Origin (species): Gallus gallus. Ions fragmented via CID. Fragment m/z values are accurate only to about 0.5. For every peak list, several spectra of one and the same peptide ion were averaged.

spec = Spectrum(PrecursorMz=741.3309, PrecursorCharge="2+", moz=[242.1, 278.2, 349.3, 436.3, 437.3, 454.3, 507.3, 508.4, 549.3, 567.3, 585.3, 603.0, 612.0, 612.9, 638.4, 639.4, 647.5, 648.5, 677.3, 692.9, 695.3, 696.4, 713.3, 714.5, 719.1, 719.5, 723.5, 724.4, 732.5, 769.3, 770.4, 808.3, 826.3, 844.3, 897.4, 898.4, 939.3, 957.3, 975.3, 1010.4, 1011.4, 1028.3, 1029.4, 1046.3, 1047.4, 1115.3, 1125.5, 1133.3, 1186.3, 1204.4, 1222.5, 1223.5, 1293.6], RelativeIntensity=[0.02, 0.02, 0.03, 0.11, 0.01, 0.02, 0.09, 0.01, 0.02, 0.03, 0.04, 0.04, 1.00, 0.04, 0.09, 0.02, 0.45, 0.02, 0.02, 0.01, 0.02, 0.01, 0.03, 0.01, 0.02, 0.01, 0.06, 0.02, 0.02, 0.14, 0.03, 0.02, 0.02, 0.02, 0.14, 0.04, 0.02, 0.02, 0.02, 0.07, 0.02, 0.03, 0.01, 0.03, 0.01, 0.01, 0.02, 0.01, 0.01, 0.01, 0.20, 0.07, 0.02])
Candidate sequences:
1. STAPDLQMMASACR | 99%
Calculated mass: 1480.6473 Da; Bond coverage: 10 of 13; Organism: Gallus gallus; Order not shown by the fragments: S1-T2, A12-R14
Assignments: b3-H2O = 242.1, y3 = 349.3, y4 = 436.3, y4 isotope = 437.3, y5 = 507.3, y5 isotope = 508.4, b6-H2O = 567.3, b6 = 585.3, y11 2+ = 612.0, y6 = 638.4, y6 isotope = 639.4, y12 2+ = 647.5, b7-H2O = 695.3, b7 = 713.3, prec-H2O 2+ = 732.5, y7 = 769.3, y7 isotope = 770.4, y8 = 897.4, y8 isotope = 898.4, b9-H2O = 957.3, b9 = 975.3, y9 = 1010.4, y9 isotope = 1011.4, b10-H2O = 1028.3, b10 = 1046.3, b10 isotope = 1047.4, y10 = 1125.5, y11 = 1222.5, y11 isotope = 1223.5